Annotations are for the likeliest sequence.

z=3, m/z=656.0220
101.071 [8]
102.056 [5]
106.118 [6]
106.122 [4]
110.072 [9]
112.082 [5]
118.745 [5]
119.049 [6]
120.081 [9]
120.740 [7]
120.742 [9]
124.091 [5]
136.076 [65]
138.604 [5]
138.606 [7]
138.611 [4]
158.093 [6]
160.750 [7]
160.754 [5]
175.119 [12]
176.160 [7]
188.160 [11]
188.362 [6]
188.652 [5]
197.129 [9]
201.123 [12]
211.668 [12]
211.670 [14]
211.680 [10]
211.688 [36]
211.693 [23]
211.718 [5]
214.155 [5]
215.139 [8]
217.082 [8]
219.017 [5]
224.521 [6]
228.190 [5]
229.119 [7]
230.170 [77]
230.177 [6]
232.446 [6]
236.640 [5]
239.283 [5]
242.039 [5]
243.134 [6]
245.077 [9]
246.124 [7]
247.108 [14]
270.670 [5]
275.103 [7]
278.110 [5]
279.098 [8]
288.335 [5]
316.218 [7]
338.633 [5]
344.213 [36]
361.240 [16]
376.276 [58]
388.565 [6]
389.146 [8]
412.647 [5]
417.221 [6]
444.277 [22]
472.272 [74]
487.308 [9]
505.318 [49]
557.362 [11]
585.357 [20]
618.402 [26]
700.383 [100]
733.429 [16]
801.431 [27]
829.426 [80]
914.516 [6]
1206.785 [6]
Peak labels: y1 376.276 | y2 505.318 | y3 618.402 | y4 733.429 | b1 344.213 | b2 472.272 | b3 585.357 | b4 700.383 | b5 829.426 | y2-H2O 487.308 | a1 316.218 | a2 444.277 | a3 557.362 | a5 801.431 | ID-CO internal 201.123 | EL-CO internal 215.139 | DE-CO internal 217.082 | ID internal 229.119 | EL internal 243.134 | DE internal 245.077 | YD internal 279.098 | immonium Q 101.071 | immonium E 102.056 | immonium Y 136.076 | cleaved tag 230.170
Peptide: (tmt)-NQIDELQYDLEK(tmt), probability 99%
Modified residues: a TMT 6/10/11-plex tag on the N-terminus and a TMT 6/10/11-plex tag on K12 | Formula: C81[13C]8H142N18[15N]2O29 | Calculated mass: 1965.0461 Da | Precursor mass error: -1.0 ppm | Backbone bonds with an ion: 9 of 11 | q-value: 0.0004 | Observed mass: 1965.044 Da | Residues whose order the peaks leave open: L6-Y8

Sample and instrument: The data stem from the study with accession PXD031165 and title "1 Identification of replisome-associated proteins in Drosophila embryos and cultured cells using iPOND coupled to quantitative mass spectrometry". The sample analysed here came from Drosophila melanogaster. Experimental condition: material: whole embryos; time: 3-5 h after egg laying (post-MZT); extract: iPOND streptavidin pull-down of EdU-labelled nascent chromatin; multiplexed conditions: EdU pulse and thymidine chase replicates. Digestion: trypsin. These are HCD spectra.